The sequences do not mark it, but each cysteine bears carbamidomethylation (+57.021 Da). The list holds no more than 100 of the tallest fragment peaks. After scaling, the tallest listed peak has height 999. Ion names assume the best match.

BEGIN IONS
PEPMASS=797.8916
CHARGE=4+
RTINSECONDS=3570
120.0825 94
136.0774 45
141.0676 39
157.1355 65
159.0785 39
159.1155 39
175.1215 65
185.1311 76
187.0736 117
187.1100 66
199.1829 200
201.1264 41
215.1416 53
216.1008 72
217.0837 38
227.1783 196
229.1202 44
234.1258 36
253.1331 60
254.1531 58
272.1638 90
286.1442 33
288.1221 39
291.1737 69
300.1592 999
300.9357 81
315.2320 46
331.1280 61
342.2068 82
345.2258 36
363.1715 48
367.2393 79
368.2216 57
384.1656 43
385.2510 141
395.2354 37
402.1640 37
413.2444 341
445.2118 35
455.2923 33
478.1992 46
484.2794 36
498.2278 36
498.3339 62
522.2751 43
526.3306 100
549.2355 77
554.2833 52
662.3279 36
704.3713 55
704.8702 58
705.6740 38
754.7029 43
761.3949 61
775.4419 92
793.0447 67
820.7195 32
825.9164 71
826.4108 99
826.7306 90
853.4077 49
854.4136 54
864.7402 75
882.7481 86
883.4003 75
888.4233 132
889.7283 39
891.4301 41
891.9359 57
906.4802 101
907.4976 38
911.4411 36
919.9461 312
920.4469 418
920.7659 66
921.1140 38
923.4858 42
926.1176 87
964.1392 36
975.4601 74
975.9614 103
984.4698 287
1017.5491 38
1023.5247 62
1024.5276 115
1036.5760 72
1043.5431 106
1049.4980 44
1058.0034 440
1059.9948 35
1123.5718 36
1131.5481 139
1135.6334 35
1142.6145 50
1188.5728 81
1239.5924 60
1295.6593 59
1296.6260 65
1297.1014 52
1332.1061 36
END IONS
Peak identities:
300.16 → b3
1058.00 → y18^2
920.45 → y16^2+i
413.24 → b4
919.95 → y16^2
984.47 → y17^2
199.18 → internal LL-CO
227.18 → internal LL
385.25 → a4
1131.55 → y19^2
888.42 → y23^3
187.07 → b2
1043.54 → y9
975.96 → y17-NH3^2
906.48 → y8
526.33 → b5
826.41 → y14^2+i
120.08 → immonium F
775.44 → y7
272.16 → a3
926.12 → y24^3
342.21 → internal DLL
185.13 → internal LA
864.74 → y22^3
975.46 → y17-H2O^2
216.10 → internal TN
825.92 → y14^2
157.14 → internal LA-CO
175.12 → y1
498.33 → a5
331.13 → internal DTN
761.39 → y13^2
704.87 → y12^2+i
891.94 → y15^2+i
704.37 → y12^2
1142.61 → y10
363.17 → internal TNF
478.20 → internal DTNF
229.12 → internal DL
1049.50 → y18-NH3^2
522.28 → y9^2
754.70 → y19^3
201.13 → internal SL
891.43 → y15^2
159.08 → a2
288.12 → internal ADT
217.08 → internal DT
705.67 → y18^3
395.24 → b4-H2O
402.16 → internal ADTN
911.44 → y16-NH3^2
345.23 → y3
455.29 → internal DLLL
Candidates, best first: {"ADLLLADTNFFEGMENHQVHMTSLEVAR": "high, 99%"}
PTMs: none | Formula: C138H214N38O45S2 | Calculated monoisotopic mass: 3187.5067 Da | Share of listed intensity explained: 71% | Bond coverage: 19 of 27 | Protein match: MBL fold metallo-hydrolase (RAK27_07335, A0AAW9JXV8) | Order taken from the database: A1-D2, D7-N9, H17-Q18, T22-E25, V26-A27

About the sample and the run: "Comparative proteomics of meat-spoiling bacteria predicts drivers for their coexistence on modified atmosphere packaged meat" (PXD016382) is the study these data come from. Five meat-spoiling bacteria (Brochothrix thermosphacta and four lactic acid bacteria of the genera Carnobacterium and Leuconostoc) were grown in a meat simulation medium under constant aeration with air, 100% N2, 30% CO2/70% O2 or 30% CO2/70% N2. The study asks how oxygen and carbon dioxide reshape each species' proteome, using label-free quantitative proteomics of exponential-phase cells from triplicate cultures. Recorded for this sample: material: bacterial cells; medium: meat simulation medium; time: exponential growth phase. The protein sample was treated with trypsin for digestion. The mass spectrometer used was Q Exactive HF-X, with HCD as the fragmentation method.